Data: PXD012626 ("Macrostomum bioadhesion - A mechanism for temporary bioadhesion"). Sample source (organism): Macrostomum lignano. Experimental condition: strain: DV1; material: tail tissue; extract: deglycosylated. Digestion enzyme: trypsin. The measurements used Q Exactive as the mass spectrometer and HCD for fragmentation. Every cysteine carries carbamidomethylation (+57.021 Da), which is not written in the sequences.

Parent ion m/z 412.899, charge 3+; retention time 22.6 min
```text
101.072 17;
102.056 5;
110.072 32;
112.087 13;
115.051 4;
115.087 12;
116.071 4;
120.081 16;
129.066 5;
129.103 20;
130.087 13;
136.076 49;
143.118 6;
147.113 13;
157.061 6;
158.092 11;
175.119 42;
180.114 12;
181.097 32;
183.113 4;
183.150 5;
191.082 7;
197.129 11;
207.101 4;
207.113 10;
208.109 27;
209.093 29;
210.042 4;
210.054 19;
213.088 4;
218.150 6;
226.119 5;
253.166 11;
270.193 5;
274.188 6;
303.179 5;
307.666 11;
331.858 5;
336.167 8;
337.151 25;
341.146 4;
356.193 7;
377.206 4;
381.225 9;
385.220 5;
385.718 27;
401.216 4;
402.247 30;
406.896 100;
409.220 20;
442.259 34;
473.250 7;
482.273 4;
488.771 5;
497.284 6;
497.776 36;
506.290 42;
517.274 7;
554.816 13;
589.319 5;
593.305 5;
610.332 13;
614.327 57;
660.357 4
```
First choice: QPQLRPDQVR
Confidence in the match: very strong, 99%
Modified residues: none
Calculated mass: 1235.6735 Da
Matched intensity: 62%
Backbone bonds with an ion: 9 of 9
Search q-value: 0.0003
Precursor neutral mass: 1235.675 Da
Stretches of unproven order: none
Peak assignments: {"a1+": 101.072, "immonium R-NH3": 112.087, "y1-NH3+": 158.092, "y1+": 175.119, "b2-H2O+": 208.109, "b2-NH3+": 209.093, "internal PD": 213.088, "b2+": 226.119, "internal LR": 270.193, "y2+": 274.188, "b5-H2O++": 303.179, "y5++": 307.666, "b3-H2O+": 336.167, "b3-NH3+": 337.151, "internal PDQ": 341.146, "y6-NH3++": 377.206, "y3-NH3+": 385.220, "y6++": 385.718, "y3+": 402.247, "precursor-H2O+++": 406.896, "b7-H2O++": 409.220, "y7++": 442.259, "b8-H2O++": 473.250, "internal LRPD": 482.273, "y8-H2O++": 497.284, "y8-NH3++": 497.776, "y8++": 506.290, "y4+": 517.274, "y9++": 554.816, "y5+": 614.327}